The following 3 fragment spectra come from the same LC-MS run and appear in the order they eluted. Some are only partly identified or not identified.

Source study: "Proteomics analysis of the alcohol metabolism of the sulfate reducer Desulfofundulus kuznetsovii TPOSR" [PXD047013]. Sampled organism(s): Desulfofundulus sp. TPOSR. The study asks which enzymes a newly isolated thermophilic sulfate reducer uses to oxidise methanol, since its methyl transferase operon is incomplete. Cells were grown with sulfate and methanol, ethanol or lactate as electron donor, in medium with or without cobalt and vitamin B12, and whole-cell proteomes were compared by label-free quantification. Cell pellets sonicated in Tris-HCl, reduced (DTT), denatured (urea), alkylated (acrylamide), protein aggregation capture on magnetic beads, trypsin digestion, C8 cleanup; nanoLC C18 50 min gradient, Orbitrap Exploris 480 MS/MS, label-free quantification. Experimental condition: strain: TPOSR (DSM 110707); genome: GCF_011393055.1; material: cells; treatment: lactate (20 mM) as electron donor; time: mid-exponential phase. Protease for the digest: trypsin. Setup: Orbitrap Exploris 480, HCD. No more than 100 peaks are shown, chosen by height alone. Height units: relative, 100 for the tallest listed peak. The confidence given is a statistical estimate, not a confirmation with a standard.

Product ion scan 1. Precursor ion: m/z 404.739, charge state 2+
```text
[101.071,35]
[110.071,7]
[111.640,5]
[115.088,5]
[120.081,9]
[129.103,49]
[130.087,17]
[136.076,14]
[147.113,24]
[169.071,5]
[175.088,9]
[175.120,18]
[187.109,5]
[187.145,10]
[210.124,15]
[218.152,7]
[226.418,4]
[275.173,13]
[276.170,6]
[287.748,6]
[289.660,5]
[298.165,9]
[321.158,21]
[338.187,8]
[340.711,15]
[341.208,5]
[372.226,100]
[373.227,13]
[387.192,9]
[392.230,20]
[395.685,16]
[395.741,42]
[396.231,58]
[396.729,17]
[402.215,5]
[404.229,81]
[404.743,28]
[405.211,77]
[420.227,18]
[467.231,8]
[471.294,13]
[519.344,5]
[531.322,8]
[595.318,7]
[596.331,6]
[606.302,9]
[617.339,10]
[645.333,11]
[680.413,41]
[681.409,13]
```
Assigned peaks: no assignments
Leading candidate: no reliable match

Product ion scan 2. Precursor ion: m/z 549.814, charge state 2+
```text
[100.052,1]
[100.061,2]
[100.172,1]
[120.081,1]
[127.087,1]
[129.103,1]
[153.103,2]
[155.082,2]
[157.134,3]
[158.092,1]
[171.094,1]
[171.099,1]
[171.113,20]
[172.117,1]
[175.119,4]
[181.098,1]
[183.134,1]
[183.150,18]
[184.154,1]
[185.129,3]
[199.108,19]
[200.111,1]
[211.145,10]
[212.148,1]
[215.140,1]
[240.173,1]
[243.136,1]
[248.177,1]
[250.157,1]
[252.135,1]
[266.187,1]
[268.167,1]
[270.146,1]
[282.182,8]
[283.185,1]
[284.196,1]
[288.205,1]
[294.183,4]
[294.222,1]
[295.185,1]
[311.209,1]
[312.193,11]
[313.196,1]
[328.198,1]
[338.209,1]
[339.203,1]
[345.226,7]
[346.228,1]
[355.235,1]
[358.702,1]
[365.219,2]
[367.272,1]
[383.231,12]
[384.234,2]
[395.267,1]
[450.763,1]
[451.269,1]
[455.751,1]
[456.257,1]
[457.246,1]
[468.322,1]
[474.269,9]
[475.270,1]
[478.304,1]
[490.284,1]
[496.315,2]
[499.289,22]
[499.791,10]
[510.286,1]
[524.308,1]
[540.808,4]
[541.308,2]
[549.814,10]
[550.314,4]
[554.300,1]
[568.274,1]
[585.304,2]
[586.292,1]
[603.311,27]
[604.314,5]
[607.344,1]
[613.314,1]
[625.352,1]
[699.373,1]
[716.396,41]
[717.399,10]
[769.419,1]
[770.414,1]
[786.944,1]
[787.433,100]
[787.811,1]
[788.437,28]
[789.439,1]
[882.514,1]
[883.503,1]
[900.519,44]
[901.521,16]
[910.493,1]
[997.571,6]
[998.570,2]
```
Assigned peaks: no assignments
Leading candidate: unassigned

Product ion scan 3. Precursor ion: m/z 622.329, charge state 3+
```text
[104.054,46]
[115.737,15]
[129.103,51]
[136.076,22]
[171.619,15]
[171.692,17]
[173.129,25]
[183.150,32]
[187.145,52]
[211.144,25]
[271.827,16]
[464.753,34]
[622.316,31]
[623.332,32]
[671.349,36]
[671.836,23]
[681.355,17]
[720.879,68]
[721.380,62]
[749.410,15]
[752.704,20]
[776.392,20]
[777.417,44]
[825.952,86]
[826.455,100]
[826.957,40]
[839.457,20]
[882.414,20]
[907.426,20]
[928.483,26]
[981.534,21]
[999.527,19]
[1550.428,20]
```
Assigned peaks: no assignments
Leading candidate: unidentified